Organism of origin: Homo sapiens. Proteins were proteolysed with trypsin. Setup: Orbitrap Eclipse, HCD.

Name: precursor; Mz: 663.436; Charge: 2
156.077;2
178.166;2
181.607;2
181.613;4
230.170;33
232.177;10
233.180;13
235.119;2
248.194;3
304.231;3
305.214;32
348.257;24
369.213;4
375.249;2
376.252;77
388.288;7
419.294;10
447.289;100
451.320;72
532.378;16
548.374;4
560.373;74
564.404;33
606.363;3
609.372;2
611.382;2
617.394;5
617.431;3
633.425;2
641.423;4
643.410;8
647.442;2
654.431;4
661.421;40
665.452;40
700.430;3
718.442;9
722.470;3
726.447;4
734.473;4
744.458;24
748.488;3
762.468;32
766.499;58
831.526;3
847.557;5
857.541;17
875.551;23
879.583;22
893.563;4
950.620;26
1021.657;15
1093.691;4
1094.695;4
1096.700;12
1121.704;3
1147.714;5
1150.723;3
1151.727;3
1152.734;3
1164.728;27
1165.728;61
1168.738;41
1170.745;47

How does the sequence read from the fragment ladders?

With a charge of 2+, the precursor at m/z 663.436 amounts to 1324.857 Da as a neutral molecule.

For the y series, read from the C-terminus and start from water plus a proton (19.018):
y1 451.320: +432.302 = K(+304.21)
y2 564.404: +113.084 = L/I
y3 665.452: +101.048 = T
y4 766.499: +101.047 = T
y5 879.583: +113.084 = L/I
y6 950.620: +71.037 = A
From: last y ion; to: whole peptide (MH+); difference: 375.24 = A with the terminal +304.21

b ions in order from the N-terminus, measured from a proton (1.007):
b1 376.252: +375.245 = A with the terminal +304.21
b2 447.289: +71.037 = A
b3 560.373: +113.084 = L/I
b4 661.421: +101.048 = T
b5 762.468: +101.047 = T
b6 875.551: +113.083 = L/I
Last b ion to whole peptide (MH+, less water): 432.30 = K(+304.21)

The match is the peptide (tmtpro)-AAITTLK(tmtpro). Its calculated mass is 1324.858 Da. The masses do not tell L from I, so that choice is not read from the ladders.

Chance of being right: 99%
Explained peaks: 447.289 -> b2 | 376.252 -> b1 | 560.373 -> b3 | 451.320 -> y1 | 766.499 -> y4 | 665.452 -> y3 | 661.421 -> b4 | 564.404 -> y2 | 305.214 -> cleaved tag | 762.468 -> b5 | 950.620 -> y6 | 744.458 -> b5-H2O | 348.257 -> a1 | 875.551 -> b6 | 879.583 -> y5 | 857.541 -> b6-H2O | 532.378 -> a3 | 419.294 -> a2 | 643.410 -> b4-H2O | 847.557 -> a6 | 654.431 -> prec-H2O(2+) | 734.473 -> a5 | 748.488 -> y4-H2O | 633.425 -> a4 | 647.442 -> y3-H2O